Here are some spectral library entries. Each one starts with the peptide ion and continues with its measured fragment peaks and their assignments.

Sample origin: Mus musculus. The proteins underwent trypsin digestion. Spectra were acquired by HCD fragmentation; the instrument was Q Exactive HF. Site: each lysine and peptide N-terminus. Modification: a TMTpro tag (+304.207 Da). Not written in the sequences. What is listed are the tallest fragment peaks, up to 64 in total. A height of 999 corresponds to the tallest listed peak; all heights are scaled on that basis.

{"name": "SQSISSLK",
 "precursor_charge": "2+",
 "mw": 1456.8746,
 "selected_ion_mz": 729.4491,
 "Mz": [135.222, 147.277, 173.151, 210.735, 211.393, 225.112, 230.171, 233.181, 248.195, 285.121, 305.215, 355.239, 363.325, 364.252, 392.248, 411.266, 450.320, 451.322, 492.314, 502.298, 520.308, 564.406, 571.238, 577.331, 579.346, 583.353, 589.329, 607.340, 614.309, 616.474, 651.439, 692.430, 702.415, 720.424, 720.935, 738.473, 774.213, 789.448, 807.458, 851.554, 866.491, 876.480, 894.490, 932.392, 938.590, 979.580, 989.561, 990.742, 1007.574, 1064.584, 1066.646, 1073.608, 1153.681, 1210.704, 1228.726, 1282.745, 1285.755, 1295.758, 1296.755, 1299.758, 1300.761, 1301.766, 1420.990, 1431.822],
 "ab": [39, 37, 45, 39, 38, 39, 760, 75, 49, 39, 502, 73, 38, 70, 412, 78, 53, 950, 81, 53, 350, 344, 39, 38, 148, 53, 138, 999, 43, 42, 513, 374, 190, 494, 49, 919, 39, 154, 693, 267, 98, 250, 437, 40, 180, 78, 284, 39, 305, 44, 78, 48, 184, 45, 259, 55, 76, 205, 427, 210, 542, 825, 148, 41],
 "label": ["", "", "", "", "", "", "", "", "", "", "intact tag", "", "", "a_1", "b_1", "", "", "y_1", "a_2", "b_2-H2O", "b_2", "y_2", "", "", "a_3", "", "b_3-H2O", "b_3", "", "", "y_3", "a_4", "b_4-H2O", "b_4", "prec-NH3²⁺", "y_4", "", "b_5-H2O", "b_5", "y_5", "a_6", "b_6-H2O", "b_6", "", "y_6", "a_7", "b_7-H2O", "", "b_7", "", "y_7", "", "", "", "", "", "", "", "", "", "", "", "", ""]}
ID confidence: secure, 99%